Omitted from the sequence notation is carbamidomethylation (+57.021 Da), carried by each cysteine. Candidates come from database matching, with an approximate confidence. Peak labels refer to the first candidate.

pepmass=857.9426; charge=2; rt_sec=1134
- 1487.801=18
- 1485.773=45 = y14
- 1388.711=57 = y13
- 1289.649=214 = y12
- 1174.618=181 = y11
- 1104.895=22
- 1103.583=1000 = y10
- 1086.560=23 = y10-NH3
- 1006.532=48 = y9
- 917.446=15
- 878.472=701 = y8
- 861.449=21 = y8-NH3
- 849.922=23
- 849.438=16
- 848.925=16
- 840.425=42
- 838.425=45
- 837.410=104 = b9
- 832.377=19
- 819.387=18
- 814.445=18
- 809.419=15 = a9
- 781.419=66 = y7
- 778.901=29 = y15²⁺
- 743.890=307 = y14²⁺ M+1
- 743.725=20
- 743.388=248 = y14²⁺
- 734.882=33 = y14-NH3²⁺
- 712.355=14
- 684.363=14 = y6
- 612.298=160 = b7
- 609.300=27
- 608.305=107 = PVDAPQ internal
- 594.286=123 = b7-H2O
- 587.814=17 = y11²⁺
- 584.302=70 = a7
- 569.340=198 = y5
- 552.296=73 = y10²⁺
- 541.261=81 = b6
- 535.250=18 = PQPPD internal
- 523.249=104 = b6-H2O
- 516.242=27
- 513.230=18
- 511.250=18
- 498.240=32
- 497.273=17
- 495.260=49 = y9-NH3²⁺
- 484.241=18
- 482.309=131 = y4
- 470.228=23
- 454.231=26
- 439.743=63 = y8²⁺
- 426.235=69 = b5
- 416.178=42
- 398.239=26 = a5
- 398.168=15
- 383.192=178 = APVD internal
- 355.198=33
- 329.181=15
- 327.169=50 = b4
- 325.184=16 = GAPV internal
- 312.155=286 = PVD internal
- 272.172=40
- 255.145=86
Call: TGAPVDAPQPPDSPPIR
Estimated probability: 98%
Modifications: none
Elemental formula: C75H119N21O25
Theoretical neutral mass: 1713.8686 Da
Precursor mass error: +1.2 ppm
Cleavages seen: 12 of 16
Source protein: DNA-binding response regulator (BHS09_20035, A0AAE6KTA6)
Location: 2-18
Taxon: Myxococcus xanthus
Measured neutral mass: 1713.871 Da

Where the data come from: Sample species: Myxococcus xanthus. Sample conditions: material: cells; treatment: biotin 100 µM and cephalexin 35 µg/ml; time: 4 h; medium: 1% CTT liquid medium; extract: streptavidin enrichment of biotinylated proteins, on-bead tryptic digest. The digestion used trypsin. Mass spectrometer: Orbitrap Exploris 480. Fragmentation method: HCD.